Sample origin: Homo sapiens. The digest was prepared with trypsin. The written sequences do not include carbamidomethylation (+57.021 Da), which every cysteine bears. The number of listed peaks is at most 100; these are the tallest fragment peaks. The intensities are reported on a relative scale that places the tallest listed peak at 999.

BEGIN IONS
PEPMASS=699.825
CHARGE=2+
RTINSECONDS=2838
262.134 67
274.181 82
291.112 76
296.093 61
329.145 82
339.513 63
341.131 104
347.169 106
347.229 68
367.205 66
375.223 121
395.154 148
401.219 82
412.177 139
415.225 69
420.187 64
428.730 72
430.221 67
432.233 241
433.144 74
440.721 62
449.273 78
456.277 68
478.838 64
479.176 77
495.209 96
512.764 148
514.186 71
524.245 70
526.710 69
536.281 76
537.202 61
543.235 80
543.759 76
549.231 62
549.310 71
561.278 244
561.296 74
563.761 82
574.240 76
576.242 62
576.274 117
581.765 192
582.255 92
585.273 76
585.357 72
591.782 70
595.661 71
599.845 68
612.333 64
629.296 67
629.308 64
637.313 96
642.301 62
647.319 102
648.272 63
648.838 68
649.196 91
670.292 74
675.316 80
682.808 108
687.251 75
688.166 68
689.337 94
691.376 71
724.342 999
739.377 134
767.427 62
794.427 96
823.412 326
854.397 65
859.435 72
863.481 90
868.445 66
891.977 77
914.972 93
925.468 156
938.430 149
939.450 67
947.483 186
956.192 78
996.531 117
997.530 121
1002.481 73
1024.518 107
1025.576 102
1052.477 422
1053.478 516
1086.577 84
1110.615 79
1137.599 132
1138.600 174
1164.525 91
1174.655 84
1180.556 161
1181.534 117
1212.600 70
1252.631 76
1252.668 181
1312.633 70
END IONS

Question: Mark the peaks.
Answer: y3 +WAR at 432.233, y4 +E at 561.278, y5 +Y at 724.342, y6 +V at 823.412, y7 +D at 938.430, y8 +N at 1052.477, y9 +Q at 1180.556, b3 +AFQ at 347.169, b5 +ND at 576.242, b6 +V at 675.316, y9-H2O++ at 581.765, y9-NH3++ at 582.255, a6 at 647.319, int(NDV) at 329.145, y8 13C at 1053.478

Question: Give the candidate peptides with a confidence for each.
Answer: AFQNDVYEWAR (near certain, 99%)

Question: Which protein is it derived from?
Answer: Stearoyl-CoA desaturase (SCD, O00767), residues 145 to 155.